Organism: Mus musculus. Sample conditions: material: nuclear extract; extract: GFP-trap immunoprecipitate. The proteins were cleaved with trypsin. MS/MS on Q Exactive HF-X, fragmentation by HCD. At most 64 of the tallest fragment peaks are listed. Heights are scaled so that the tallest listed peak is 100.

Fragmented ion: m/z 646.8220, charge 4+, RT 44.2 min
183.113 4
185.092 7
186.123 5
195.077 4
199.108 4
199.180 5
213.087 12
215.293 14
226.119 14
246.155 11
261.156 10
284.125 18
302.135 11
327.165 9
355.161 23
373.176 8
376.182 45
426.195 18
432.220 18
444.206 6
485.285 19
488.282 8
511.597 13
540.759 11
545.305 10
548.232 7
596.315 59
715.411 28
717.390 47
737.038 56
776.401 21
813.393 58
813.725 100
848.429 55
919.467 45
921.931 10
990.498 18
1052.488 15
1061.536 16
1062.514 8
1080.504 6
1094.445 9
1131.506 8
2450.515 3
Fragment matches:
302.135,y3-NH3
376.182,y4
511.597,y14+++
548.232,y6
596.315,b6
737.038,b20+++
776.401,b14++
813.393,b23+++
813.725,b23+++ iso1
919.467,b9-H2O
1052.488,b10
Shortlist:
1. GLGRPDFGHDRVPFRSELGDGGDK [highly likely]
Intensity explained: 49%; Bond coverage: 6 of 23; From protein: YLP motif-containing protein 1 (Ylpm1, D3YWX2); Protein's organism: Mus musculus; Precursor neutral mass: 2583.259 Da